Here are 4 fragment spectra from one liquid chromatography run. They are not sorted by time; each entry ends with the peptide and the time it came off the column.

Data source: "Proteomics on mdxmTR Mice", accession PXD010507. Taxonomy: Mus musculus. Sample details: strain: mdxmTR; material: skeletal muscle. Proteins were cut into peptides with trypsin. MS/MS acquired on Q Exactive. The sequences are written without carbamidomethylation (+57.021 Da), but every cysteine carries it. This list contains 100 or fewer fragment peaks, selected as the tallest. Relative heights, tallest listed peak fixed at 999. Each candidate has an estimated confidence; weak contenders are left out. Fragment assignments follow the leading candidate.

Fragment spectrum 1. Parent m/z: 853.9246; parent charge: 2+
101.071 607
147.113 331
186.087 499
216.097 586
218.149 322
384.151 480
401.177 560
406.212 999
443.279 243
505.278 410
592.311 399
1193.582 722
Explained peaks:
147.113	y1
218.149	y2
406.212	y4
505.278	y5
592.311	y6
1193.582	y12
216.097	b2
401.177	b4
384.151	b4-NH3
186.087	internal QG
101.071	Imm-Q
Proposed peptide: TNQGISELNASSVGMAK (99%)
tR = 42.5 min

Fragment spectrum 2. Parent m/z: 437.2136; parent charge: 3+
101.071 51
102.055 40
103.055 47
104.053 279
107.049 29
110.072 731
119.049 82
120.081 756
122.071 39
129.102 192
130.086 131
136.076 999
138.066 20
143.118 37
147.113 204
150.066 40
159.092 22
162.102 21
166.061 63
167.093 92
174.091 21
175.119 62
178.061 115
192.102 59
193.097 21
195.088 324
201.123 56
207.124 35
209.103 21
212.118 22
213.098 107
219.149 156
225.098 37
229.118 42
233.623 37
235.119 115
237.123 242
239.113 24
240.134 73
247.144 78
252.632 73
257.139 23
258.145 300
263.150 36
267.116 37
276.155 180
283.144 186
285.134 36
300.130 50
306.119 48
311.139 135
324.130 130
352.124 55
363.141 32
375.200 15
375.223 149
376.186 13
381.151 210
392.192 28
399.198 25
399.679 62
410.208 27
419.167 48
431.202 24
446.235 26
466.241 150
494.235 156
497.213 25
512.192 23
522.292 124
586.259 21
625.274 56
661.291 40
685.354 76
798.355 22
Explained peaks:
147.113	y1
276.155	y2
375.223	y3
522.292	y4
685.354	y5
195.088	b2
324.130	b3
381.151	b4
494.235	b5
625.274	b6
129.102	y1-H2O
130.086	y1-NH3
258.145	y2-H2O
306.119	b3-H2O
363.141	b4-H2O
167.093	a2
466.241	a5
201.123	internal VE-CO
219.149	internal FV-CO
229.118	internal VE
247.144	internal FV
283.144	internal YF-CO
311.139	internal YF
376.186	internal FVE
410.208	internal YFV
102.055	Imm-E
104.053	Imm-M
110.072	Imm-H
120.081	Imm-F
136.076	Imm-Y
Proposed peptide: GHEGIMYFVEK (99%)
tR = 45.5 min

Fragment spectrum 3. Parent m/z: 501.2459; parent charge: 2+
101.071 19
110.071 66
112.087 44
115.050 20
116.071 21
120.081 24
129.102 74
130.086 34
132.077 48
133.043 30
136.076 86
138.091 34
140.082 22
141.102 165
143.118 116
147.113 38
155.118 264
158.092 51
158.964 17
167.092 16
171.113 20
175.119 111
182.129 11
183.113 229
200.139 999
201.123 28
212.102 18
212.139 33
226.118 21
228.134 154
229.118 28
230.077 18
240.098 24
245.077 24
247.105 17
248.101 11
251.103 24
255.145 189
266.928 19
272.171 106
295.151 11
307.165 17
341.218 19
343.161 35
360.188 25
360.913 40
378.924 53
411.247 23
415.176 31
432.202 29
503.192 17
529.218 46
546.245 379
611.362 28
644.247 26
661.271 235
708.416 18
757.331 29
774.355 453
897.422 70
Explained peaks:
175.119	y1
272.171	y2
432.202	y3
546.245	y4
661.271	y5
774.355	y6
228.134	b2
341.218	b3
158.092	y1-NH3
255.145	y2-NH3
415.176	y3-NH3
529.218	y4-NH3
644.247	y5-NH3
757.331	y6-NH3
200.139	a2
201.123	internal LD-CO
229.118	internal LD
230.077	internal DN
343.161	internal LDN
503.192	internal LDNC
112.087	Imm-R-NH3
133.043	Imm-C(cam)
Proposed peptide: NILDNCPR (99%)
tR = 32.4 min

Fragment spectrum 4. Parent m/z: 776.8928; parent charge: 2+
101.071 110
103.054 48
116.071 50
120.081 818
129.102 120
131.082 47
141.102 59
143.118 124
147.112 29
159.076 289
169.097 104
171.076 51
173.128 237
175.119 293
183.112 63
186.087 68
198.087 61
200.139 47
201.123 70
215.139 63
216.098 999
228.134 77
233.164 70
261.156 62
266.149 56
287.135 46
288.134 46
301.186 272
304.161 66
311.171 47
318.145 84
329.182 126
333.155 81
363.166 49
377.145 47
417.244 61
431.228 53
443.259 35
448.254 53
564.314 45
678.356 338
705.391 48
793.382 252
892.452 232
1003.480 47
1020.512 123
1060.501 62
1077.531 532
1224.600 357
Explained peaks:
175.119	y1
304.161	y2
417.244	y3
564.314	y4
678.356	y5
793.382	y6
892.452	y7
1020.512	y8
1077.531	y9
1224.600	y10
159.076	b2
216.098	b3
329.182	b4
287.135	y2-NH3
1003.480	y8-NH3
1060.501	y9-NH3
198.087	b3-H2O
311.171	b4-H2O
131.082	a2
301.186	a4
186.087	internal GQ
200.139	internal QV-CO
228.134	internal QV
333.155	internal FGQ
377.145	internal DNF
101.071	Imm-Q
120.081	Imm-F
Proposed peptide: TGGLFGQVDNFLER (99%)
tR = 66.4 min